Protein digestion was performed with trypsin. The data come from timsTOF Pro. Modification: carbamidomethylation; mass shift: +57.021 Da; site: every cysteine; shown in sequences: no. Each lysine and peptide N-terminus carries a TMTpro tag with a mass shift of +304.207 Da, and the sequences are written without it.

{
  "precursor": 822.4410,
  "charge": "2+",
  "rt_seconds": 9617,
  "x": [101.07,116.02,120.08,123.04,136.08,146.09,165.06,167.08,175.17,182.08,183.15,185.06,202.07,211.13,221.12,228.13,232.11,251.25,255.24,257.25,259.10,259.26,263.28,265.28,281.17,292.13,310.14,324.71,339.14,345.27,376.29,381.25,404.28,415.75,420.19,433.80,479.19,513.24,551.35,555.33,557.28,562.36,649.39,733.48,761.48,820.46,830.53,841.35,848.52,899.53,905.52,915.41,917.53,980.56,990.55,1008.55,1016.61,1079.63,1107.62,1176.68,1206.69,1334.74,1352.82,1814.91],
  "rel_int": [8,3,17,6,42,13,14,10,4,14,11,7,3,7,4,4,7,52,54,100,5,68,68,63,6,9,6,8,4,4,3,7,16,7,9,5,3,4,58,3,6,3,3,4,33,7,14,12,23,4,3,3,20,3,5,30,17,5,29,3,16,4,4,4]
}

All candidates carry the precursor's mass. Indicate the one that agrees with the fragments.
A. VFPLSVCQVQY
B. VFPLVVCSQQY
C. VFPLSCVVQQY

Option C: VFPLSCVVQQY.

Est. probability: 0.99
Identified fragments:
120.08  F immonium
136.08  Y immonium
182.08  y_1
310.14  y_2
376.29  a_1
404.28  b_1
420.19  y_3-H2O
551.35  b_2
557.28  int(PLSCV)
761.48  b_4
830.53  b_5-H2O
848.52  b_5
980.56  a_6
990.55  b_6-H2O
1008.55  b_6
1107.62  b_7
1206.69  b_8
1334.74  b_9